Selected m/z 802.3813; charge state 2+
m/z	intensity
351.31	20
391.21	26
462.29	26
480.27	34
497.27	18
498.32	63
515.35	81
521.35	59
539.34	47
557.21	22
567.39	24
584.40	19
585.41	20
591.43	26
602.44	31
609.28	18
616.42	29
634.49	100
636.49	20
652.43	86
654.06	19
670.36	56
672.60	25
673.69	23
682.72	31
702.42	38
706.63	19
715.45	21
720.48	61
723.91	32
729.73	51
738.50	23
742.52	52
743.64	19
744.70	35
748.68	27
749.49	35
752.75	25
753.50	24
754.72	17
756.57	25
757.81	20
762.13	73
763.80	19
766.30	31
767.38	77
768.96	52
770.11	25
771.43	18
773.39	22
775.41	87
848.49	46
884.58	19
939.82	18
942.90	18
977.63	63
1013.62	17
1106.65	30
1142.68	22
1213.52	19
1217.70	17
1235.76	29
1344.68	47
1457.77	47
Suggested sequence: (-17.03)-QKEEEEKEEAMLK
Posterior probability: 99%
Monoisotopic mass: 1602.7447 Da | Error: +2.1 ppm | Neutral mass: 1602.748 Da | Order not shown by the fragments: Q1-E3
Peak identities:
- b3-H2O, 351.31
- y3, 391.21
- y4, 462.29
- b4-H2O, 480.27
- b4, 498.32
- y5, 591.43
- b5-H2O, 609.28
- y6, 720.48
- y7, 848.49
- b7, 884.58
- y8, 977.63
- b8, 1013.62
- y9, 1106.65
- b9, 1142.68
- b10, 1213.52
- y10-H2O, 1217.70
- y10, 1235.76
- b11, 1344.68
- b12, 1457.77

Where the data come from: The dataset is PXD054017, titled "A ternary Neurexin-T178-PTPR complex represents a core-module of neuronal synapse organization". Species in the dataset: Mus musculus and Rattus norvegicus. Experimental condition: material: brain membrane fraction; treatment: control IgG affinity purification; method: Orbitrap Elite, CID top10. Proteolytic enzyme: trypsin. Peptides were fragmented with CID. Fragment m/z values are accurate only to about 0.5.